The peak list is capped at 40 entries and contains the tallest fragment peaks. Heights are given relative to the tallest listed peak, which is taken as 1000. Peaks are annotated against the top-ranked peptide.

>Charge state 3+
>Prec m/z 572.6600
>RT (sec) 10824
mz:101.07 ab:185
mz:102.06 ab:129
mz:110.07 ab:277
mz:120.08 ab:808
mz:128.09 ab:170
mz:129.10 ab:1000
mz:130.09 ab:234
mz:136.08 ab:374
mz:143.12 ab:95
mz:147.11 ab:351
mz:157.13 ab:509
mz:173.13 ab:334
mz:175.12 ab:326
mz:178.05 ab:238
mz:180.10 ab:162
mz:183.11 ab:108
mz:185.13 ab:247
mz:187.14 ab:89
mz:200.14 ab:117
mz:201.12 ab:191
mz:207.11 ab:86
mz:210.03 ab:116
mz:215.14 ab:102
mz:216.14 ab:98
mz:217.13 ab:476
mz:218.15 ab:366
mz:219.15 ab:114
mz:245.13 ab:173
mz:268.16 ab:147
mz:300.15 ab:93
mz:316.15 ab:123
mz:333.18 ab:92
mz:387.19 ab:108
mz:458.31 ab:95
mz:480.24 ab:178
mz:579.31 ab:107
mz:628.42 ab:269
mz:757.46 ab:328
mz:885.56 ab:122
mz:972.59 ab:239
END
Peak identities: 175.12 is y1 +R, 458.31 is y4 +VAL, 628.42 is y6 +GI, 757.46 is y7 +E, 885.56 is y8 +K, 972.59 is y9 +S, 245.13 is b2 +PF, 217.13 is a2, 300.15 is int(LDA), 316.15 is int(SLD), 387.19 is int(SLDA), 102.06 is imm E, 120.08 is imm F
Match: PFSLDALSKEGIVALR - fairly high, 90%
Mods: none | Chemical formula: C78H130N20O23 | Calculated monoisotopic mass: 1714.9618 Da | Precursor mass error: -2.1 ppm | Intensity explained: 35% | Organism: Homo sapiens | Measured neutral mass: 1714.958 Da

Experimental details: Species of origin: Homo sapiens. Recorded for this sample: material: peripheral blood mononuclear cells; treatment: inflammatory stimulation plus dexamethasone; extract: cytoplasmic proteins. Peptides were fragmented with HCD.